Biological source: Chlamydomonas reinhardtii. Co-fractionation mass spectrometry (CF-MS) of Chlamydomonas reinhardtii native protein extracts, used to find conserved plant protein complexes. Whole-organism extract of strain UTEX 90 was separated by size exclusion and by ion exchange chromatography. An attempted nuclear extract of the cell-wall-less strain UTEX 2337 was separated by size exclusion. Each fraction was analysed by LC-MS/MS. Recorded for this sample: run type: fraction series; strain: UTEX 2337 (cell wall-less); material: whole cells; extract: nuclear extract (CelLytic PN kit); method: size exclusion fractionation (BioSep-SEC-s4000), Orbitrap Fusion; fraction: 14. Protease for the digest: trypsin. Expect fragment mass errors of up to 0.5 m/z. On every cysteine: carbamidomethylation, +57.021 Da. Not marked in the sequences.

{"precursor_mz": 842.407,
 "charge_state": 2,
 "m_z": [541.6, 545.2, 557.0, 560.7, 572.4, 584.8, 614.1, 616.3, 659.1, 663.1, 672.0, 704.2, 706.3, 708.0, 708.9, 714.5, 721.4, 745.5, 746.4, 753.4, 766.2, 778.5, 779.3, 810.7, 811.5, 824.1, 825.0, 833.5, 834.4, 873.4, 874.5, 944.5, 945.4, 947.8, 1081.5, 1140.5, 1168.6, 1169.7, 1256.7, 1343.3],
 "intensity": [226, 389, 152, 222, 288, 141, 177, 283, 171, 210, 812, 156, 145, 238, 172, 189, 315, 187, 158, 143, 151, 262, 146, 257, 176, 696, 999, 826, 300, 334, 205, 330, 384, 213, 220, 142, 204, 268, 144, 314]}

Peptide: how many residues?
Its length is 18 residues.

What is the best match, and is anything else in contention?
1) EIVSSSHAQEAGAAGGGR (0.99)

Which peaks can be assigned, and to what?
y7 = 545.2; y13++ = 584.8; y8 = 616.3; y15++ = 672.0; y16++ = 721.4; y9 = 745.5; prec-H2O++ = 833.5; y10 = 873.4; y10 M+1 = 874.5; y11 = 944.5; y12 = 1081.5; y13 = 1168.6